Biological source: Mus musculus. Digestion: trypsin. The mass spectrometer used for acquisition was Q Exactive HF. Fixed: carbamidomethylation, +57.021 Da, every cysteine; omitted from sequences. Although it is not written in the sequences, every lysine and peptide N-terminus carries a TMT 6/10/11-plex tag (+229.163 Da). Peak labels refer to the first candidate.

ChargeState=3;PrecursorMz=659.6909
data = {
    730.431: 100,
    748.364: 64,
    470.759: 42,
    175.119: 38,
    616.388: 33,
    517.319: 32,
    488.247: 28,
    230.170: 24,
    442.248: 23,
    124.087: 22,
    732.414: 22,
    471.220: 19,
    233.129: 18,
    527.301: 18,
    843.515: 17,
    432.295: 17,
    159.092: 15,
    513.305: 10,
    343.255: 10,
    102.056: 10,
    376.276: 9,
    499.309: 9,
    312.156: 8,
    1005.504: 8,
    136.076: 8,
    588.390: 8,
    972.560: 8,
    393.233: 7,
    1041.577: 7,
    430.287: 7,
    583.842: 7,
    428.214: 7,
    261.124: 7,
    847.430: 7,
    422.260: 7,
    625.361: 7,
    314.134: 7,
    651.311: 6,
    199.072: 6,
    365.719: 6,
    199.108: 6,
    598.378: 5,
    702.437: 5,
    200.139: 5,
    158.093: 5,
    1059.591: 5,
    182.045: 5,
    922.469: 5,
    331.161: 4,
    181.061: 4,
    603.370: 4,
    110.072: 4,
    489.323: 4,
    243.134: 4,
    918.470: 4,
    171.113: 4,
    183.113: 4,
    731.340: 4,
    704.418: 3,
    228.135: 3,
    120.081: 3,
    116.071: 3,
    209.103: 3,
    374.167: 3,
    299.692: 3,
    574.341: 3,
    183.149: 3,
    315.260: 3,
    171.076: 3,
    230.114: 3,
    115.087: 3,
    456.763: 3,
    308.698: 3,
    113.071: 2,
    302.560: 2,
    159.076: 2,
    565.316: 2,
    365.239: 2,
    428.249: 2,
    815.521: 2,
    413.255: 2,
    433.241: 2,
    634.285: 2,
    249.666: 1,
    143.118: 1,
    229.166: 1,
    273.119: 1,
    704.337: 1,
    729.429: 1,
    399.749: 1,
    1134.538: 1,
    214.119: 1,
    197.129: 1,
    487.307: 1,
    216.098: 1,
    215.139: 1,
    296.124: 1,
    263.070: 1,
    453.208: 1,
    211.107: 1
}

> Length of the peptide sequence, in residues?
It contains 16 residues.

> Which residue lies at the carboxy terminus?
Arginine [R].

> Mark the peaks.
730.43 b5 | 748.36 y6 | 175.12 y1 | 616.39 b4 | 517.32 b3 | 488.25 y4 | 230.17 tag ion | 471.22 y4-NH3 | 233.13 int. PY-CO | 843.52 b6 | 343.26 b1 | 102.06 imm(E) | 499.31 b3-H2O | 1005.50 y9 | 136.08 imm(Y) | 588.39 a4 | 972.56 b7 | 1041.58 b8-H2O | 430.29 b2 | 261.12 int. PY | 847.43 y7 | 314.13 int. PTD | 651.31 y5 | 199.11 int. PT | 598.38 b4-H2O | 702.44 a5 | 200.14 int. NL-CO | 158.09 y1-NH3 | 1059.59 b8 | 489.32 a3 | 243.13 int. LE | 918.47 y8 | 171.11 int. AV | 731.34 y6-NH3 | 228.14 int. NL | 374.17 y3-NH3 | 315.26 a1 | 159.08 int. SA | 815.52 a6 | 634.29 y5-NH3 | 143.12 int. AV-CO | 273.12 y2-NH3 | 1134.54 y10 | 214.12 int. VN | 197.13 int. VP | 215.14 int. LE-CO | 296.12 int. PTD-H2O

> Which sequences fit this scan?
LSSVNLESAVPYPTDR
Chance of being right: 99%

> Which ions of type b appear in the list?
b1, b2, b3, b4, b5, b6, b7 and b8.

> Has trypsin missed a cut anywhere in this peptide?
There are none.

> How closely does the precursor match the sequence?
The calculated m/z equals 659.6879; accordingly, the error equals +4.6 ppm.

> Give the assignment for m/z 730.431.
The ion b5 gives the peak at m/z 730.431; it corresponds to the first 5 residues (LSSVN), charge 1+.